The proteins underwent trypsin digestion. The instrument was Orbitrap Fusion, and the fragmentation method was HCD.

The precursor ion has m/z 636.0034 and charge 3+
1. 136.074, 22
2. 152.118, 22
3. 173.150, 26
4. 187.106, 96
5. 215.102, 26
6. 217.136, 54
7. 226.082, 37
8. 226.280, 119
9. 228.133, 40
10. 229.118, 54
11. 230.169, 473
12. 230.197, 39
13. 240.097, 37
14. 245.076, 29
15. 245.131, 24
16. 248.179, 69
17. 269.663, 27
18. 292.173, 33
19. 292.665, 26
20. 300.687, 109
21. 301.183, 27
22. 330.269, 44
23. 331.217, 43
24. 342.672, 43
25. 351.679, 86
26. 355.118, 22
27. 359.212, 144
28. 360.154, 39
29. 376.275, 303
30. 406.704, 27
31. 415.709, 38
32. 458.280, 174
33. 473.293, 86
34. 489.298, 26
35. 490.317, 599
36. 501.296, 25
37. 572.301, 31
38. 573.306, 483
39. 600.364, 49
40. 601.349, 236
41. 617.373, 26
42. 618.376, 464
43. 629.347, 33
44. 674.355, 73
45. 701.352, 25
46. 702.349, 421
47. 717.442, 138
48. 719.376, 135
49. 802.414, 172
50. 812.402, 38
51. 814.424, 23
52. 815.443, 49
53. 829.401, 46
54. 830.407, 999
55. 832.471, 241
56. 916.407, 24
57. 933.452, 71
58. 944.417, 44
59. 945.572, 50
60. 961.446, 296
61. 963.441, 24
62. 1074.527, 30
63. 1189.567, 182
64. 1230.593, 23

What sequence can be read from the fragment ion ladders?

Precursor m/z 636.0034 at 3+ works out to 1904.988 Da neutral mass.

y ions, from the C-terminus, starting at water plus a proton (19.018):
y1 376.275: +357.257 = K(+229.16)
y2 490.317: +114.042 = N
y3 618.376: +128.059 = Q
y4 717.442: +99.066 = V
y5 832.471: +115.029 = a gap consistent with D
The whole peptide (MH+) lies 1073.52 above the last y ion, matching a gap that this step does not resolve

b ladder, starting at 1.007 for a proton, read from the N-terminus:
b1 359.212: +358.205 = E with the terminal +229.16
b2 458.280: +99.068 = V
b3 573.306: +115.026 = D
b4 702.349: +129.043 = E
b5 830.407: +128.058 = Q
b6 961.446: +131.039 = M
b7 1074.527: +113.081 = L/I
b8 1189.567: +115.040 = a gap consistent with D

Putting the steps together: [TMT6plex]-EVDEQML[115.040]VQNK[TMT6plex]. This is not a full sequence. Each L may be isoleucine.

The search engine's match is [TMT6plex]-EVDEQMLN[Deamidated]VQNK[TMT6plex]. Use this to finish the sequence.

N[Deamidated] accounts for the 115.040 gap (calc. 115.027).
The whole peptide comes to 1904.992 Da, against 1904.988 measured.

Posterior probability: 99%
Labelled peaks: y1 = 376.275 | y2 = 490.317 | y3 = 618.376 | y4 = 717.442 | y5 = 832.471 | b1 = 359.212 | b2 = 458.280 | b3 = 573.306 | b4 = 702.349 | b5 = 830.407 | b6 = 961.446 | b7 = 1074.527 | b8 = 1189.567 | y2-NH3 = 473.293 | y3-H2O = 600.364 | y3-NH3 = 601.349 | y5-NH3 = 815.443 | b5-H2O = 812.402 | b6-NH3 = 944.417 | a1 = 331.217 | a4 = 674.355 | a5 = 802.414 | a6 = 933.452 | internal VD-CO = 187.106 | internal VD = 215.102 | internal ML-CO = 217.136 | internal VQ = 228.133 | internal LN[Deamidated] = 229.118 | internal DE = 245.076 | internal ML = 245.131 | cleaved tag = 230.169